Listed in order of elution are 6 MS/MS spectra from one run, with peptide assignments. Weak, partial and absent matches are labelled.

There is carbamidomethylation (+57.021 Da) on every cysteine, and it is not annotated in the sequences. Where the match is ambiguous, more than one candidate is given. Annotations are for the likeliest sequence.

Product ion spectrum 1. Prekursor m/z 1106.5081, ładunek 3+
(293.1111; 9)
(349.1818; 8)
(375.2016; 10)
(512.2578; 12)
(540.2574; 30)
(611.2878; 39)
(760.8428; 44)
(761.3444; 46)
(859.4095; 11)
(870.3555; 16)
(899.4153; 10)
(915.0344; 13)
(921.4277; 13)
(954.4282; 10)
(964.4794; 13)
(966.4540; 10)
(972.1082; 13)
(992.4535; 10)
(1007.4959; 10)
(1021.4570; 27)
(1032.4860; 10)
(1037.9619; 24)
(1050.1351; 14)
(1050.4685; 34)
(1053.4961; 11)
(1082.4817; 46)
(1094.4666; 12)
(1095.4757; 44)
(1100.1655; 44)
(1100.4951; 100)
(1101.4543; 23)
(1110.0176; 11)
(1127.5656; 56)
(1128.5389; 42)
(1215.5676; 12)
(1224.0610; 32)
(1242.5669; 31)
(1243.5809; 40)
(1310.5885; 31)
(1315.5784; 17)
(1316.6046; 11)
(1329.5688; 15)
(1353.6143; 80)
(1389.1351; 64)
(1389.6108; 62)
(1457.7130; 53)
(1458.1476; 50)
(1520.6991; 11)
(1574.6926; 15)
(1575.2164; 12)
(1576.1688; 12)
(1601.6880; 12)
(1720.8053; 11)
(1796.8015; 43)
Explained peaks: {"1100.4951": "precursor-NH3+++", "1353.6143": "y23++", "1389.1351": "y24++", "1127.5656": "y9", "761.3444": "b14++ M+1", "1095.4757": "b20++", "760.8428": "b14++", "1100.1655": "precursor-H2O+++", "1796.8015": "y15", "1243.5809": "y10 M+1", "611.2878": "b6", "1050.4685": "y27+++ M+1", "1224.0610": "y20++", "1242.5669": "y10", "540.2574": "b5", "1037.9619": "b19++", "1574.6926": "y27++", "1050.1351": "y27+++", "512.2578": "a5", "1215.5676": "y20-NH3++", "1110.0176": "y18++", "1520.6991": "b14", "954.4282": "y16-H2O++"}
Likeliest peptide: APSFHASGDVERHEPVNEDDYGQASLFWR isolated at M+1
Match probability: 90%
Runners-up: nothing close
Molecular formula: C146H206N42O48

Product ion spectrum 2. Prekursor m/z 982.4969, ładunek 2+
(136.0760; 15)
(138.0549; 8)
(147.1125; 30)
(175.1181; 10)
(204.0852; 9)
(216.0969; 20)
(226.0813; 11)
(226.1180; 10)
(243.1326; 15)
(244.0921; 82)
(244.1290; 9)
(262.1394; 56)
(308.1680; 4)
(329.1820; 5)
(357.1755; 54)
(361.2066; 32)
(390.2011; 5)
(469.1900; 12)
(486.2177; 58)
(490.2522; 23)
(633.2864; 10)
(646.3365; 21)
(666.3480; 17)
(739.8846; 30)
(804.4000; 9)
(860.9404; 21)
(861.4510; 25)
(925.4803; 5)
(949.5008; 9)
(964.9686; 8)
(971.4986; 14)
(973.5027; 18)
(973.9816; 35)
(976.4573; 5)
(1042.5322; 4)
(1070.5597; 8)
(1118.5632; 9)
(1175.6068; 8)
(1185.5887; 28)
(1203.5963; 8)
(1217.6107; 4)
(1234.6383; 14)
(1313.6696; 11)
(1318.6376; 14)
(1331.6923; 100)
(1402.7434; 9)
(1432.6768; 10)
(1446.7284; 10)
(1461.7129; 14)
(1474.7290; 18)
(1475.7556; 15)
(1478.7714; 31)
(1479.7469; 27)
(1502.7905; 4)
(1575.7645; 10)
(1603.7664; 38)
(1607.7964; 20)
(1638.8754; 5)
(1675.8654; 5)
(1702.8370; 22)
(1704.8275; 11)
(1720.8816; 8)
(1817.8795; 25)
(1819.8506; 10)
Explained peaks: {"1331.6923": "y12", "244.0921": "b2", "486.2177": "b4", "262.1394": "y2", "357.1755": "b3", "973.9816": "precursor-NH3++", "1478.7714": "y13", "739.8846": "y13++", "147.1125": "y1", "1817.8795": "b16", "1702.8370": "b15", "860.9404": "y15++", "216.0969": "a2", "1607.7964": "y14", "973.5027": "precursor-H2O++", "666.3480": "y12++", "243.1326": "int. EL", "469.1900": "b4-NH3", "1313.6696": "y12-H2O", "226.0813": "b2-H2O", "633.2864": "b5", "244.1290": "y2-H2O", "804.4000": "y14++", "1720.8816": "y15", "1070.5597": "y9-H2O", "329.1820": "a3", "925.4803": "y16++", "390.2011": "int. LEF"}
Likeliest peptide: NELEFSGVKIEN(deam)VEIDK
Match probability: 40%
Runners-up: nothing close

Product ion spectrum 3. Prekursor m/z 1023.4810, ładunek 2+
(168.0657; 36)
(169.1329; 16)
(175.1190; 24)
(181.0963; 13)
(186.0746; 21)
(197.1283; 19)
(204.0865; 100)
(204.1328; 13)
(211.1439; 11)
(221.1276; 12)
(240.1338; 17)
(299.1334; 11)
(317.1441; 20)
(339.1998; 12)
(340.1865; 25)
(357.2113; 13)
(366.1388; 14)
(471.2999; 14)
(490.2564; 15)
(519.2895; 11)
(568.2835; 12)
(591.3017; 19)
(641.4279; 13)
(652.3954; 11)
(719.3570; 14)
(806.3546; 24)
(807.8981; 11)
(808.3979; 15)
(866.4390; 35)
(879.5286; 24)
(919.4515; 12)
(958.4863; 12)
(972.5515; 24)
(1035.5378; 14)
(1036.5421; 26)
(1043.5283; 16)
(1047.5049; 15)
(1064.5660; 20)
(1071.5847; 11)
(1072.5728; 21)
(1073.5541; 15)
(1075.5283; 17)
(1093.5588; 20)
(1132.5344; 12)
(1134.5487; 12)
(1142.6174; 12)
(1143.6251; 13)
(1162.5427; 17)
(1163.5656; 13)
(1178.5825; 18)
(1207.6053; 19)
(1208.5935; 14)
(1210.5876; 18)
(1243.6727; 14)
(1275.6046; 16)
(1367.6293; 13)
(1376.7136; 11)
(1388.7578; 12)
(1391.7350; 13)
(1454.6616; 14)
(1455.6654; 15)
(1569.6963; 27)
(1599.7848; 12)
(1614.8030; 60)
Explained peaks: {"866.4390": "y7", "1569.6963": "y14", "1036.5421": "y9", "175.1190": "y1", "317.1441": "int. QTS", "1093.5588": "y10", "591.3017": "y5", "1207.6053": "y11", "490.2564": "y4", "1455.6654": "b14 M+1", "719.3570": "y6", "1454.6616": "b14", "1367.6293": "y12", "221.1276": "a2", "299.1334": "int. QTS-H2O"}
Likeliest peptide: TFGGIDSCNGGIFQTSLDR isolated at M+1
Match probability: 99%
Runners-up: nothing close
Molecular formula: C86H133N25O31S

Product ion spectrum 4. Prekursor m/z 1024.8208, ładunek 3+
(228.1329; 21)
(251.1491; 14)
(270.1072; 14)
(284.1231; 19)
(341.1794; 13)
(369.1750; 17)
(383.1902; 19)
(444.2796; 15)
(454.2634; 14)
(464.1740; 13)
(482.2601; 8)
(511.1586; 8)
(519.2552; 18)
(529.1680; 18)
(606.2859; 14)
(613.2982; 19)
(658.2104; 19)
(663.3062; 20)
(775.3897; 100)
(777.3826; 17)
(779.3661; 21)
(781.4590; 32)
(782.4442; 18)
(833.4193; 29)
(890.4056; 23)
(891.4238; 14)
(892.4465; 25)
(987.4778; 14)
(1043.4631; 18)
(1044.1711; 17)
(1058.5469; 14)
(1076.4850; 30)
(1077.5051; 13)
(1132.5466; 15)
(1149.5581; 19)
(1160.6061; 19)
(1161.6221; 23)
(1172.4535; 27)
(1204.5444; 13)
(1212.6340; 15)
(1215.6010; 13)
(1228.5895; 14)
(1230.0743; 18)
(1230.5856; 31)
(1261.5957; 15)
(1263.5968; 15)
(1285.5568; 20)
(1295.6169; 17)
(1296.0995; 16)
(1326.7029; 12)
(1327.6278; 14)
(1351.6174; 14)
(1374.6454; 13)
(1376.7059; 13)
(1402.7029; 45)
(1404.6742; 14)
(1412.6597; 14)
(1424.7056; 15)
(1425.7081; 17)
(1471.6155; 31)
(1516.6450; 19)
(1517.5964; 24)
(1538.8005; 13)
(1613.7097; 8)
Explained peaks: {"775.3897": "y6", "1230.5856": "y21++ M+1", "1076.4850": "y8", "890.4056": "y7", "383.1902": "b4", "613.2982": "b6", "1230.0743": "y21++", "369.1750": "int. PDGV", "454.2634": "a5", "270.1072": "int. PDG", "1351.6174": "y10", "1204.5444": "y9", "482.2601": "b5"}
Likeliest peptide: LPDGVMPALVHGATVM(ox)DFQWDPFNNQR isolated at M+1
Match probability: 90%
Runners-up: nothing close
Molecular formula: C137H203N37O40S2

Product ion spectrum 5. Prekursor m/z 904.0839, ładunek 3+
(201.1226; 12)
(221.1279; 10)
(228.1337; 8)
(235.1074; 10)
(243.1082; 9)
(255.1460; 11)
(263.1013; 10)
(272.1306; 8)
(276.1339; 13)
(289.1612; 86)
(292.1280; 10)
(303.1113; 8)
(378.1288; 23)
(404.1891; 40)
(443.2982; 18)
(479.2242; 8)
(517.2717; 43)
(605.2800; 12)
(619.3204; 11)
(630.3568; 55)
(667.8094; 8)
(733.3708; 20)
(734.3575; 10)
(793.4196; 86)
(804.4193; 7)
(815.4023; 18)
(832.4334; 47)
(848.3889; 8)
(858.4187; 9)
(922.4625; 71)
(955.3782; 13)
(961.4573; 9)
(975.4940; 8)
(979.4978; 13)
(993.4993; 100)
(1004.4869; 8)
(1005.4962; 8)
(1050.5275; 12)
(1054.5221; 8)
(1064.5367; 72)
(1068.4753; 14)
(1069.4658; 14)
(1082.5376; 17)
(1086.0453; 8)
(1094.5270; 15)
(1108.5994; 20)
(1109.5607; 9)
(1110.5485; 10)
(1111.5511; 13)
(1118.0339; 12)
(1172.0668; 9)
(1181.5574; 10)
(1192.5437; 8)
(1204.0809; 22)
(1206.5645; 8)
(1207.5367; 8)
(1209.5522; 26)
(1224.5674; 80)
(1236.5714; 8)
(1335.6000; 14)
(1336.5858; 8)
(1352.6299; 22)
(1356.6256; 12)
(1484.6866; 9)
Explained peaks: {"993.4993": "y8", "289.1612": "y2", "793.4196": "y6", "1224.5674": "y10", "1064.5367": "y9", "922.4625": "y7", "630.3568": "y5", "832.4334": "b7", "517.2717": "y4", "404.1891": "y3", "1209.5522": "b10", "378.1288": "int. FDD", "1352.6299": "y11", "815.4023": "b7-NH3", "1094.5270": "b9", "1335.6000": "y11-NH3", "276.1339": "int. FQ", "979.4978": "b8", "1356.6256": "b11", "605.2800": "b10++", "619.3204": "b5", "221.1279": "a2", "235.1074": "int. FD-CO", "263.1013": "int. FD", "1181.5574": "a10", "1484.6866": "b12", "243.1082": "int. QN", "1207.5367": "y10-NH3", "303.1113": "int. CAA", "667.8094": "y11-H2O++", "1206.5645": "y10-H2O", "975.4940": "y8-H2O"}
Likeliest peptide: FTNKQNVFDDFQCAAEYLIDNR isolated at M+2
Match probability: 99%
Runners-up: nothing close
Molecular formula: C119H174N32O39S

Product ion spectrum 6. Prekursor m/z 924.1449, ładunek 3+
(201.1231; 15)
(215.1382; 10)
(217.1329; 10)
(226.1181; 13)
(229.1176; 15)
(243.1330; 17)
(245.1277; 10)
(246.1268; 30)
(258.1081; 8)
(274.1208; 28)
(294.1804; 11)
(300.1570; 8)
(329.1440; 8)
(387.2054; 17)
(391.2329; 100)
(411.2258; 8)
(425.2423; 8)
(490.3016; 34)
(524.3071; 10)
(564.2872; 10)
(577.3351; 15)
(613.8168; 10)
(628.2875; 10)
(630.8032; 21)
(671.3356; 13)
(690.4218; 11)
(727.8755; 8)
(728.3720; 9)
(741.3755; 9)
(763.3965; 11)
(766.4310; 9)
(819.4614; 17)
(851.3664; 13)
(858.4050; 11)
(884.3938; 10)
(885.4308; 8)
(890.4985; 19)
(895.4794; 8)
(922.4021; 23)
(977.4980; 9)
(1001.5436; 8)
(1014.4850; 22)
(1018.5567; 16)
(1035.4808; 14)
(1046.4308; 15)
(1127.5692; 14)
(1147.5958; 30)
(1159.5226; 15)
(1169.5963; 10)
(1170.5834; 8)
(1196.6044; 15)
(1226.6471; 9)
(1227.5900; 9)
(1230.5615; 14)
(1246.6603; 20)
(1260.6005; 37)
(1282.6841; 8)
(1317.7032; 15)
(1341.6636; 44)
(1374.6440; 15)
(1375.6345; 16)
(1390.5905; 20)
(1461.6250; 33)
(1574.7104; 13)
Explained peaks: {"1260.6005": "y11", "922.4021": "y8", "630.8032": "y11++", "243.1330": "b2", "1196.6044": "y11-CH4SO", "1374.6440": "y12", "1035.4808": "y9", "851.3664": "y7", "858.4050": "y8-CH4SO", "1169.5963": "b11", "524.3071": "b5-H2O", "215.1382": "a2", "766.4310": "b7-H2O", "895.4794": "b8-H2O", "1282.6841": "b12", "425.2423": "b4-H2O"}
Likeliest peptide: ELISVLEEAGQIINPQLAEM(ox)ANSQR isolated at M+1
Match probability: 90%
Runners-up: nothing close
Molecular formula: C117H197N33O42S

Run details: Origin (species): Nasonia vitripennis. Digestion: trypsin. Measured on Q Exactive HF.